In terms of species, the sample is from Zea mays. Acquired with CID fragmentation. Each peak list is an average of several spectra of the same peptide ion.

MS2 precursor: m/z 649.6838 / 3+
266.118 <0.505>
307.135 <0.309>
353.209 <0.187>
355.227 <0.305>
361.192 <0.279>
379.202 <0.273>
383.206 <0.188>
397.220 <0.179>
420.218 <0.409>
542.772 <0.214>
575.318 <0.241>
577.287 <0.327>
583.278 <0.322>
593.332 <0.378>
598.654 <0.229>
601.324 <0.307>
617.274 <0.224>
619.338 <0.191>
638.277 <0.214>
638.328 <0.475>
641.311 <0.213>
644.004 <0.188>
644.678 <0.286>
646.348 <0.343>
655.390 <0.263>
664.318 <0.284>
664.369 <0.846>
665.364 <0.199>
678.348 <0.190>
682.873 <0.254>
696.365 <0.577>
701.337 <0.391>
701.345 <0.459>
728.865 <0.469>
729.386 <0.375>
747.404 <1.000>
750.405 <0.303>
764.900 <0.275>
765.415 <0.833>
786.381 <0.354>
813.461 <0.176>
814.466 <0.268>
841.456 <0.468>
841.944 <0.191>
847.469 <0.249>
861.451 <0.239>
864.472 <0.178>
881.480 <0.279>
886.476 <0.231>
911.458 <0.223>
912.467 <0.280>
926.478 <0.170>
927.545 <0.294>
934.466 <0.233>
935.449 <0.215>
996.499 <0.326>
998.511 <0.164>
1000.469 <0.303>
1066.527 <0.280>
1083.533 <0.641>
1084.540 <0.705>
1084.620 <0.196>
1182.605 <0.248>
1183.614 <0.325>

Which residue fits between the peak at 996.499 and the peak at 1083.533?
The residue mass of serine (S) is 87.032, which matches the gap of 87.034.

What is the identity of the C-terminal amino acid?
K (lysine).

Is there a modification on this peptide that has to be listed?
Yes, the following: carbamidomethylation on C16.

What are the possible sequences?
HQLITATVSDGKLYIC(cam)K (prob. 99%)

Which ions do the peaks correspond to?
y2+ +C(cam)K at 307.135, y3+ +I at 420.218, y4+ +Y at 583.278, y5+ +L at 696.365, y7+ +GK at 881.480, y8+ +D at 996.499, y9+ +S at 1083.533, y10+ +V at 1182.605, y15++ at 841.456, b2+ +HQ at 266.118, b3+ +L at 379.202, b5+ +IT at 593.332, b6+ +A at 664.369, b7+ +T at 765.415, b7++ at 383.206, b8+ +V at 864.472, b10+ +SD at 1066.527, b13++ +GKL at 682.873, b3-H2O+ at 361.192, b5-H2O+ at 575.318, b6-H2O+ at 646.348, b7-H2O+ at 747.404, b8-NH3+ at 847.469, b9-NH3+ at 934.466, prec-NH3+++ at 644.004, int QLI at 355.227, b6+ M+1 at 665.364, y15++ M+1 at 841.944, y9+ M+1 at 1084.540, y10+ M+1 at 1183.614

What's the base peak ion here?
The ion b7-H2O+ gives the peak at m/z 747.404; it corresponds to the first 7 residues (HQLITAT), charge 1+ after loss of water.

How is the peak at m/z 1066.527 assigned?
That's b10+ at m/z 1066.527, in other words the first 10 residues (HQLITATVSD), charge 1+.

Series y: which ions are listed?
y2, y3, y4, y5, y7, y8, y9, y10 and y15.